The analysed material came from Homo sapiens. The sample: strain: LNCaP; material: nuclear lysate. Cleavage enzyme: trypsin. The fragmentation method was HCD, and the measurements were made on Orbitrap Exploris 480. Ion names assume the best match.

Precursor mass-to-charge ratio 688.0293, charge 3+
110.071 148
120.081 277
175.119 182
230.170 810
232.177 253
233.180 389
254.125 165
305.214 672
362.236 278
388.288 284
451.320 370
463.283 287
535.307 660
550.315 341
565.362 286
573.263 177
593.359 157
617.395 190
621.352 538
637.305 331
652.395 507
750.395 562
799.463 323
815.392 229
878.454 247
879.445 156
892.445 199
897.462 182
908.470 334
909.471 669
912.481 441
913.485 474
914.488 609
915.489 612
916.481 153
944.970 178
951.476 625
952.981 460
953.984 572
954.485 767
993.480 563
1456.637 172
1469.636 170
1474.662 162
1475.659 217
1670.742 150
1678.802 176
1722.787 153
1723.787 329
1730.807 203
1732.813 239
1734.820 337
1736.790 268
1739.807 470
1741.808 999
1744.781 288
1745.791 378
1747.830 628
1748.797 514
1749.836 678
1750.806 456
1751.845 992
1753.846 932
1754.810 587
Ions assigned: imm F 120.081, whole tag 305.214, b1 362.236, y1 451.320, b2 463.283, y6^2+ 535.307, b3 550.315, y2 565.362, a4 593.359, b4 621.352, y3 652.395, b5 750.395, y4 799.463, b6 878.454, b7 993.480
Match: (+304.21)-GTSAEQDNRFSNK(+304.21) [99%]
Modifications: a TMTpro tag on the N-terminus and a TMTpro tag on K13
Chemical formula: C74[13C]14H142N22[15N]4O30
Precursor mass error: -3.7 ppm
Intensity explained: 24%
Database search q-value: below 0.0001
Source protein: Serine/arginine repetitive matrix protein 1 (SRRM1, Q8IYB3)
Species: Homo sapiens
Order not fixed by the main ion series: N8-R9